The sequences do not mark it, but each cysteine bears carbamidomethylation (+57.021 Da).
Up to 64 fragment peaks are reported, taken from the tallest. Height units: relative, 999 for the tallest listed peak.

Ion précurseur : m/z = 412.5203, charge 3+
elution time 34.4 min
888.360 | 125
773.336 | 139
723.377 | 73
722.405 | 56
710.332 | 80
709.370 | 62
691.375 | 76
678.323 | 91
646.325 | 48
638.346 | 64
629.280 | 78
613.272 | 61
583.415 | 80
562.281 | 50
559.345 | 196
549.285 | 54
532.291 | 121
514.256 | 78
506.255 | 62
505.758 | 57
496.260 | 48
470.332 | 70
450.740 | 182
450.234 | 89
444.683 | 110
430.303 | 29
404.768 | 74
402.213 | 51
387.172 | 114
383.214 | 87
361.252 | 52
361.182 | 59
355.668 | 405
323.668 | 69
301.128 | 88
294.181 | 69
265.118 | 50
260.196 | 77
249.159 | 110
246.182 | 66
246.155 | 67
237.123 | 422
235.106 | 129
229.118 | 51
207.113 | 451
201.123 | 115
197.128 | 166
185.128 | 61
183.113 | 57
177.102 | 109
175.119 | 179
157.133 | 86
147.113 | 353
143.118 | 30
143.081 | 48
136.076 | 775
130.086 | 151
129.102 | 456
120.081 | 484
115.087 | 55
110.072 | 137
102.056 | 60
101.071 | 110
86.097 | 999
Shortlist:
- AYLDGSDMHAR, 0.99
Mods: none
Calculated mass: 1234.5401 Da
Mass error: -0.8 ppm
Peak identities: 86.097 L/I immonium, 110.072 H immonium, 136.076 Y immonium, 175.119 y1, 207.113 a2, 235.106 b2, 246.155 y2, 383.214 y3, 387.172 y7++, 444.683 y8++, 514.256 y4, 629.280 y5, 773.336 y7, 888.360 y8

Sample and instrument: The digestion used trypsin.